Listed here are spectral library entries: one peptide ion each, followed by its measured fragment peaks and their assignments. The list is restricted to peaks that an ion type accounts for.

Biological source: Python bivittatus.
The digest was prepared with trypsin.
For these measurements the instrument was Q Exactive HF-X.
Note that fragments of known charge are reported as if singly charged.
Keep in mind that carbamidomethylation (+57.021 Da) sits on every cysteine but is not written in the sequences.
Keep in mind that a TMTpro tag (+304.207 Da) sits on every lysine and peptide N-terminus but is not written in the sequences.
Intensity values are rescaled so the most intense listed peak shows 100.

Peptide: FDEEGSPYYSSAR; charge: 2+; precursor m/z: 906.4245
112.087	10	immonium R-NH3
136.076	30	immonium Y
158.092	21	y1-NH3
175.119	82	y1
229.129	10	y2-NH3
246.156	13	y2
305.214	42	tag ion
316.161	12	y3-NH3
333.188	16	y3
403.194	13	y4-NH3
420.221	27	y4
424.186	14	internal PYY
424.288	34	a1
452.283	53	b1
511.219	10	internal SPYY
566.256	12	y5-NH3
567.310	100	b2
583.283	18	y5
668.357	11	a3
696.352	42	b3
797.401	17	a4
825.396	45	b4
843.400	85	y7
930.431	11	y8
951.439	47	b6-H2O
969.448	48	b6
987.452	59	y9
1098.485	10	y10-H2O
1116.496	89	y10
1201.570	11	a8
1227.527	35	y11-H2O
1229.562	46	b8
Estimated probability: 0.99

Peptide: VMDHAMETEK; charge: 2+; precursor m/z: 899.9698
305.214	10	tag ion
376.288	7	a1
404.283	19	b1
451.320	20	y1
535.323	7	b2
562.352	2	y2-H2O
580.361	6	y2
650.351	33	b3
681.410	12	y3
787.410	15	b4
810.453	8	y4
830.451	3	a5
858.448	12	b5
941.494	13	y5
989.489	8	b6
1012.531	12	y6
1118.530	11	b7
1131.583	2	y7-H2O
1149.589	21	y7
1201.565	3	b8-H2O
1219.575	3	b8
1264.618	4	y8
1330.609	2	b9-H2O
1348.620	6	b9
1395.655	10	y9
1798.931	100	p
Estimated probability: 0.99

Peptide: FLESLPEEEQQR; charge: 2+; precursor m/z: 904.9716
158.092	12	y1-NH3
175.119	50	y1
286.151	9	y2-NH3
303.177	10	y2
305.214	53	tag ion
356.145	15	internal PEE
424.287	30	a1
431.236	45	y3
452.282	100	b1
485.188	12	internal PEEE
560.279	43	y4
565.367	40	b2
666.413	8	a3
689.321	50	y5
694.409	64	b3
763.432	18	b4-H2O
781.441	75	b4
866.528	10	a5
876.515	31	b5-H2O
894.525	71	b5
898.393	9	y7-NH3
915.417	49	y7
1028.498	25	y8
1115.531	91	y9
1120.619	11	b7
1244.573	52	y10
1249.661	11	b8
Estimated probability: 0.99